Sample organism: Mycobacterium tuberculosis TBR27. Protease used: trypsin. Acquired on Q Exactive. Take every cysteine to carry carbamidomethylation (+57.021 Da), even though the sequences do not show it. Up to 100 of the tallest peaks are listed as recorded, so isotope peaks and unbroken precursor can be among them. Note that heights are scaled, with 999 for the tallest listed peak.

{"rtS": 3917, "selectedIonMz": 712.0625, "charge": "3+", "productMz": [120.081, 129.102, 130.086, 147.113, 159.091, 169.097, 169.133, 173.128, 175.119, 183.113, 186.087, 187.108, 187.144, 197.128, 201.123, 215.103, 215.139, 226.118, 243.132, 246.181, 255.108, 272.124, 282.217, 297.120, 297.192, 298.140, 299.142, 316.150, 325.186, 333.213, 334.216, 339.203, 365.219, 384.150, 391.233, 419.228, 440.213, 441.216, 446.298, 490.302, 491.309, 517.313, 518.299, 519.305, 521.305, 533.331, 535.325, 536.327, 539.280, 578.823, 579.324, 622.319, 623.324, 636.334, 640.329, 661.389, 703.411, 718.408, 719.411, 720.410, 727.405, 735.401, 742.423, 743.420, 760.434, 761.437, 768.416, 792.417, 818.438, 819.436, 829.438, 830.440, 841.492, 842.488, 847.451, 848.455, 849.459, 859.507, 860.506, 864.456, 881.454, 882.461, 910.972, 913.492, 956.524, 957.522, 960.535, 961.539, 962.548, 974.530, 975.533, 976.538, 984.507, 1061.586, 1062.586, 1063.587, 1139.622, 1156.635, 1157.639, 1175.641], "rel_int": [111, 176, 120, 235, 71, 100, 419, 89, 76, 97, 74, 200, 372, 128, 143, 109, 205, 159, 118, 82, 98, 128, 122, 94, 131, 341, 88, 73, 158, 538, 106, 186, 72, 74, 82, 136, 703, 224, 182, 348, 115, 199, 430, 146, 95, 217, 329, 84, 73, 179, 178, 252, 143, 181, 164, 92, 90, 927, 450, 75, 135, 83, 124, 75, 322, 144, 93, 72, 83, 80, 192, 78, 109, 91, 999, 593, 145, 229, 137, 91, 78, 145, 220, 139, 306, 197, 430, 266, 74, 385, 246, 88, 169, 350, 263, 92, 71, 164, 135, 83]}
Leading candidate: QPIPVPAGVDVTIEGQSISVK - 0.99
Molecular formula: C95H160N24O31
Monoisotopic mass: 2133.1681 Da
Precursor error: -1.2 ppm
Bond coverage: 17 of 20
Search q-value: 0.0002
Protein match: Large ribosomal subunit protein uL6 (rplF, P9WH81)
Position in protein: 7-27
Neutral mass: 2133.166 Da
Order taken from the database: Q1-P2, P4-V5, P6-A7
Fragment ions: [(147.113, "y1"), (246.181, "y2"), (333.213, "y3"), (446.298, "y4"), (533.331, "y5"), (661.389, "y6"), (718.408, "y7"), (847.451, "y8"), (960.535, "y9"), (1061.586, "y10"), (226.118, "b2"), (339.203, "b3"), (535.325, "b5"), (703.411, "b7"), (760.434, "b8"), (859.507, "b9"), (974.530, "b10"), (129.102, "y1-H2O"), (130.086, "y1-NH3"), (215.139, "y4-NH3^2"), (829.438, "y8-H2O"), (419.228, "b4-NH3"), (517.313, "b5-H2O"), (518.299, "b5-NH3"), (742.423, "b8-H2O"), (841.492, "b9-H2O"), (956.524, "b10-H2O"), (1156.635, "b12-H2O"), (169.097, "internal PA"), (169.133, "internal PV-CO"), (173.128, "internal VT-CO"), (183.113, "internal VT-H2O"), (186.087, "internal GQ"), (187.108, "internal SV"), (197.128, "internal PV"), (201.123, "internal VT"), (215.103, "internal VD"), (243.132, "internal IE"), (272.124, "internal GVD"), (298.140, "internal DVT-H2O"), (316.150, "internal DVT"), (325.186, "internal VPAG"), (365.219, "internal PVPA"), (440.213, "internal PAGVD"), (521.305, "internal PVPAGV"), (539.280, "internal PAGVDV"), (299.142, "internal DVT-H2O 13C"), (334.216, "y3 13C"), (441.216, "internal PAGVD 13C"), (519.305, "b5-NH3 13C"), (536.327, "b5 13C"), (719.411, "y7 13C"), (720.410, "y7 13C2"), (743.420, "b8-H2O 13C"), (761.437, "b8 13C"), (830.440, "y8-H2O 13C"), (842.488, "b9-H2O 13C"), (848.455, "y8 13C"), (849.459, "y8 13C2"), (860.506, "b9 13C"), (957.522, "b10-H2O 13C"), (961.539, "y9 13C"), (962.548, "y9 13C2"), (975.533, "b10 13C"), (976.538, "b10 13C2"), (1062.586, "y10 13C"), (1063.587, "y10 13C2"), (1157.639, "b12-H2O 13C")]